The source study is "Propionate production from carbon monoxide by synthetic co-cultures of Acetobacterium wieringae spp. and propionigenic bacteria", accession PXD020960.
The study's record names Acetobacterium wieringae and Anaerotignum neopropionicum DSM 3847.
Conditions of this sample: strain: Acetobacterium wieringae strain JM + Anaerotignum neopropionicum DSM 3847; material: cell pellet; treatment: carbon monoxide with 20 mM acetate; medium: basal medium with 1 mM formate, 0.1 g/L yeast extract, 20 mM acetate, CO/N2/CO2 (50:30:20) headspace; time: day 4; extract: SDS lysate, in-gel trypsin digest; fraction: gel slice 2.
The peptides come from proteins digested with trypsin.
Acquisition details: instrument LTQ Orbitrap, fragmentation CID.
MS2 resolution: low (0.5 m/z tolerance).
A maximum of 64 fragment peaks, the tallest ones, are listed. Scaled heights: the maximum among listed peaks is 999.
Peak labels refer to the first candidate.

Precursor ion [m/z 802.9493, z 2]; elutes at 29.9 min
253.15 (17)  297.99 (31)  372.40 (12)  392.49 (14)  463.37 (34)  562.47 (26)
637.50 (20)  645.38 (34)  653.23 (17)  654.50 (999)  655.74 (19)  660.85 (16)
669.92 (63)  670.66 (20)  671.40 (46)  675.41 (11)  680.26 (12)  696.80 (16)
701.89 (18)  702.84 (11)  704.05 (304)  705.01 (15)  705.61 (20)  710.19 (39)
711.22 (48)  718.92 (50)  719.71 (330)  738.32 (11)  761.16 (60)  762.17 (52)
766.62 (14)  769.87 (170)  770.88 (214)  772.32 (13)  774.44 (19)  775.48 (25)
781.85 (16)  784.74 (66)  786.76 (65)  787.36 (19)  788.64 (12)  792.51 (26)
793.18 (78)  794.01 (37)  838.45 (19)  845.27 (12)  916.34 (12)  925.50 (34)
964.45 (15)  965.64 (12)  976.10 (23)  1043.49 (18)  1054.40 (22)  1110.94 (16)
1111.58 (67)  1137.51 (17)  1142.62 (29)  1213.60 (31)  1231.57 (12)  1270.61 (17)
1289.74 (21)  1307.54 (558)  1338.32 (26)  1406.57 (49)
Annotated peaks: 297.99 [b3] | 562.47 [y6] | 645.38 [y13-H2O++] | 654.50 [y13++] | 704.05 [y14++] | 925.50 [y9] | 1054.40 [y10] | 1111.58 [y11] | 1142.62 [b11] | 1213.60 [b12] | 1289.74 [y13-H2O] | 1307.54 [y13] | 1406.57 [y14]
Possible sequences:
1) VVVPVGESYLVAGSTK	99%
Elemental formula: C73H121N17O23; Theoretical neutral mass: 1603.8821 Da; Explained intensity: 53%; Bonds covered: 8 of 15; Order taken from the database: P4-V5, S8-L10, G13-K16